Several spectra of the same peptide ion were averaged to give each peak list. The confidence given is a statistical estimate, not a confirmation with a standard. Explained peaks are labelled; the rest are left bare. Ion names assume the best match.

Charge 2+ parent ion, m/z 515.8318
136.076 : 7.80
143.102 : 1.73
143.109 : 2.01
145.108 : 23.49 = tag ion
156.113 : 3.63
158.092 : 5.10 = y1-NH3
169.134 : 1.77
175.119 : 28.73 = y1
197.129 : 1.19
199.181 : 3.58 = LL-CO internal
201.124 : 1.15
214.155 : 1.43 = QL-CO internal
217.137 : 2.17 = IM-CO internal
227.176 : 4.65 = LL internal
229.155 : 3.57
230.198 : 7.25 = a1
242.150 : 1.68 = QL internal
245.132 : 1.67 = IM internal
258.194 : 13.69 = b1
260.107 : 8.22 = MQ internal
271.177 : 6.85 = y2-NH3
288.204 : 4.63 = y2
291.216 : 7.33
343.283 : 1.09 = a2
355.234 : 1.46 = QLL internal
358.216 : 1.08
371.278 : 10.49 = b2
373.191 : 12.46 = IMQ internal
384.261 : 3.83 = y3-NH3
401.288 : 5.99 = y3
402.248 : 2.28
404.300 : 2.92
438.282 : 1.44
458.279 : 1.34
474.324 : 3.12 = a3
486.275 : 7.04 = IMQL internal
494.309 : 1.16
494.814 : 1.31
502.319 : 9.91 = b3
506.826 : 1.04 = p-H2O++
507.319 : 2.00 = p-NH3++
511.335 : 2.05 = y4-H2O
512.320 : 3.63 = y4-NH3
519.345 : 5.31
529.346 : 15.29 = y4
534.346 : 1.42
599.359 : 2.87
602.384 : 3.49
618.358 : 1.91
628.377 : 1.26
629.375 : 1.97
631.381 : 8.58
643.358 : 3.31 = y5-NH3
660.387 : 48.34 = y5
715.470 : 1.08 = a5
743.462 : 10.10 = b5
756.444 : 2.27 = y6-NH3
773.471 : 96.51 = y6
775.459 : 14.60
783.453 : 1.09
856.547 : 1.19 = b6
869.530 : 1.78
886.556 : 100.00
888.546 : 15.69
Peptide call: (+144.10)-LIMQLLR (confidence 80%); alternatively (+144.10)-IIMQIIR (confidence 15%)

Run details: The biological source of the sample is Plasmodium falciparum. Fragmentation by HCD.